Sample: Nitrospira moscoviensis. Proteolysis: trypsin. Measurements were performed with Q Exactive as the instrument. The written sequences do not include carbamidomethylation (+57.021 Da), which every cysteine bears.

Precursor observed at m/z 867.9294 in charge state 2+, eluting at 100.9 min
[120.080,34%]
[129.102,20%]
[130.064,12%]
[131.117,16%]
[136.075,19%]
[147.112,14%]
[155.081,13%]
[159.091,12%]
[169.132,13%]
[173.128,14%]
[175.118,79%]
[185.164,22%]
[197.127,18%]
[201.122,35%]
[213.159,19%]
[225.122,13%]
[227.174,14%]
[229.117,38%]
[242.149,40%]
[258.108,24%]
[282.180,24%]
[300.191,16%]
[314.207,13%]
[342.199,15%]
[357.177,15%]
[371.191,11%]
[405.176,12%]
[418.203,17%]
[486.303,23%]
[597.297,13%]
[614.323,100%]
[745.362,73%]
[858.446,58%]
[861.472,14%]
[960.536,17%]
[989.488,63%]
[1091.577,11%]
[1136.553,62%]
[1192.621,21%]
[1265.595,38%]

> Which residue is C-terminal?
The residue is arginine (R).

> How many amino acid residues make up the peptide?
Its length is 15 residues.

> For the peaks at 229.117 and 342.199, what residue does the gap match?
gap=113.082; residue=leucine or isoleucine (L/I); residue mass=113.084

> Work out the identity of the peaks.
y1 +R 175.118, y4 +GAD 418.203, y6 +PV 614.323, y7 +M 745.362, y8 +I 858.446, y9 +M 989.488, y10 +F 1136.553, y11 +E 1265.595, b2 +LD 229.117, b3 +L 342.199, y6-NH3 597.297, a2 201.122, a3 314.207, int(PV-CO) 169.132, int(PV) 197.127, int(LQ) 242.149, int(QE) 258.108, int(DLQ) 357.177, int(LQE) 371.191, int(QEF) 405.176, immonium F 120.080

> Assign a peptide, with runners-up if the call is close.
LDLQEFMIMPVGADR [0.99]

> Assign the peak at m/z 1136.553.
Identity of m/z 1136.553: y10 - the last 10 residues (FMIMPVGADR), charge 1+.